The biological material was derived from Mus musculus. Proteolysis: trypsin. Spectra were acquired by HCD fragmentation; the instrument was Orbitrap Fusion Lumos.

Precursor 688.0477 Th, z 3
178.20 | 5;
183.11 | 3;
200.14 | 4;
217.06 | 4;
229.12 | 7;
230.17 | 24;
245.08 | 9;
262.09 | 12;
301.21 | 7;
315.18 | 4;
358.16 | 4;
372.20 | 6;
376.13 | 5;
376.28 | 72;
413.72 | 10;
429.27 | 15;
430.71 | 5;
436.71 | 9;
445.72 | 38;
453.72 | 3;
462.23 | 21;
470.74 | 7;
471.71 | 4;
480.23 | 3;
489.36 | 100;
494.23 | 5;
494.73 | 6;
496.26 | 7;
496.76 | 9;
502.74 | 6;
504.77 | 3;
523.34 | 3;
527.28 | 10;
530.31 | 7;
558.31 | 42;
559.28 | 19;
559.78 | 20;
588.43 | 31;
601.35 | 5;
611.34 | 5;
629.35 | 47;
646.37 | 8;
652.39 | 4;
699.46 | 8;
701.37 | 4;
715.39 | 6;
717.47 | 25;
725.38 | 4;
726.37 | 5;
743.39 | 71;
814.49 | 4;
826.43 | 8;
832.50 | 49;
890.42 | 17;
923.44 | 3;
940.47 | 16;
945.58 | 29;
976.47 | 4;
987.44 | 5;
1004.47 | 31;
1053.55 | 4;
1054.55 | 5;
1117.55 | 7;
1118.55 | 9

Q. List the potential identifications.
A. [TMT6plex]-AQEANM[Oxidation]NLLDEVLK[TMT6plex] 99%

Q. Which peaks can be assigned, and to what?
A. 229.12 LD internal | 230.17 cleaved tag | 245.08 DE internal | 262.09 NM[Oxidation] internal | 301.21 b1 | 358.16 LDE internal | 376.13 NM[Oxidation]N internal | 376.28 y1 | 429.27 b2 | 489.36 y2 | 530.31 a3 | 558.31 b3 | 588.43 y3 | 601.35 a4 | 611.34 b4-H2O | 629.35 b4 | 699.46 y4-H2O | 715.39 a5 | 717.47 y4 | 725.38 b5-H2O | 726.37 b5-NH3 | 743.39 b5 | 814.49 y5-H2O | 826.43 b6-CH4SO | 832.50 y5 | 890.42 b6 | 940.47 b7-CH4SO | 945.58 y6 | 976.47 a7 | 987.44 b7-NH3 | 1004.47 b7 | 1053.55 b8-CH4SO | 1054.55 b8-CH4SO 13C | 1117.55 b8 | 1118.55 b8 13C

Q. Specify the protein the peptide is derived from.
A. Alpha-aminoadipic semialdehyde synthase, mitochondrial (Aass, Q99K67), residues 115 to 128.